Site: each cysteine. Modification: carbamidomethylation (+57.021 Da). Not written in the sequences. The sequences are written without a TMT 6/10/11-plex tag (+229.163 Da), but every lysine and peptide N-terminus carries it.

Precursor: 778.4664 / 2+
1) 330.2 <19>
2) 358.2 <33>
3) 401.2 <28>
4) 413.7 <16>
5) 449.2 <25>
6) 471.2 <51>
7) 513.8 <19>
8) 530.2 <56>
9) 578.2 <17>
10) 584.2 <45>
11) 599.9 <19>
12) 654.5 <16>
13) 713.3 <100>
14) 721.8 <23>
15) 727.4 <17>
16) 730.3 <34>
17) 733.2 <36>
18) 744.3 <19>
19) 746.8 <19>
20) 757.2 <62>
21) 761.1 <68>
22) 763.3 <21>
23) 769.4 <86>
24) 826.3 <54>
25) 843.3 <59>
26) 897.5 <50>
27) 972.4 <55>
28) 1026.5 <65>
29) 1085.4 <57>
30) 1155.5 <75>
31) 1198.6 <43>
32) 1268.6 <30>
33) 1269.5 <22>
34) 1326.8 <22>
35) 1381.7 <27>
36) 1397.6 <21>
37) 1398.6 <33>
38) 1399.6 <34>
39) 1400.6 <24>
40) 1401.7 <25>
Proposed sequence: GALLELAEELLR
Assignment confidence: almost certain, 99%
Modified residues: only the fixed ones
Bond coverage: 10 of 11
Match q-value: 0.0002
Precursor neutral mass: 1554.918 Da
Specificity: one end was not made by the enzyme
Stretches of unproven order: G1-A2
Annotation: 401.2 is y3, 530.2 is y4, 730.3 is y6, 843.3 is y7, 972.4 is y8, 1085.4 is y9, 1198.6 is y10, 599.9 is y10 2+, 358.2 is b2, 471.2 is b3, 584.2 is b4, 713.3 is b5, 826.3 is b6, 897.5 is b7, 1026.5 is b8, 1155.5 is b9, 1268.6 is b10, 1381.7 is b11, 330.2 is a2, 769.4 is p-H2O 2+

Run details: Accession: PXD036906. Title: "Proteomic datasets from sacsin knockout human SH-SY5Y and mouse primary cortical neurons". The sample was obtained from Mus musculus. The protein sample was treated with trypsin for digestion. Which fragmentation method? CID. Low-resolution MS/MS; allow 0.5 m/z on fragment masses.